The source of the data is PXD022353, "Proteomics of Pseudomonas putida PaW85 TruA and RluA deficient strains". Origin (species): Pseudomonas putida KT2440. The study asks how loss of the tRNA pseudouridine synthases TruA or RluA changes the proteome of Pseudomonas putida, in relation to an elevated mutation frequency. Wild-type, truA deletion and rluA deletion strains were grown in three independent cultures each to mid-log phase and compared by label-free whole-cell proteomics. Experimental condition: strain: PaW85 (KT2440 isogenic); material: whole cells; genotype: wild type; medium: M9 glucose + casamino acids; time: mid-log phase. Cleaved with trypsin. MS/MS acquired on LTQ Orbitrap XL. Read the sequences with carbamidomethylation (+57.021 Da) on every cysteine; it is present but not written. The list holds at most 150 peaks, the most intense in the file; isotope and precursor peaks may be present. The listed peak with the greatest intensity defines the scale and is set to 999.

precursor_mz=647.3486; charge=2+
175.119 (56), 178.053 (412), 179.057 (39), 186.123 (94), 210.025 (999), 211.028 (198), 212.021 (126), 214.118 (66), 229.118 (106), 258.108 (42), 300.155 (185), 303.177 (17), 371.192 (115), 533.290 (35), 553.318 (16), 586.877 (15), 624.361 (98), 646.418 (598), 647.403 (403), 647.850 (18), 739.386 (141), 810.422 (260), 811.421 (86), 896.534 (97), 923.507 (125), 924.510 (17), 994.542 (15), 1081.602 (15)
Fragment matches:
* 175.119 = y1 +R
* 303.177 = y3 +GA
* 553.318 = y5 +HL
* 624.361 = y6 +A
* 739.386 = y7 +D
* 810.422 = y8 +A
* 923.507 = y9 +L
* 994.542 = y10 +A
* 533.290 = y11++ +A
* 229.118 = b2 +LD
* 300.155 = b3 +A
* 371.192 = b4 +A
* 258.108 = int. DAA
* 811.421 = y8 iso1
* 924.510 = y9 iso1
Top candidate: LDAALADAHLGAR, probability 99%
Formula: C55H92N18O18
Mass error: -0.8 ppm
Intensity explained: 30%
From protein: Arginine--tRNA ligase (argS, Q88CU1)
Protein positions: 100-112
Stretches of unproven order: L1-D2, H9-L10, G11-A12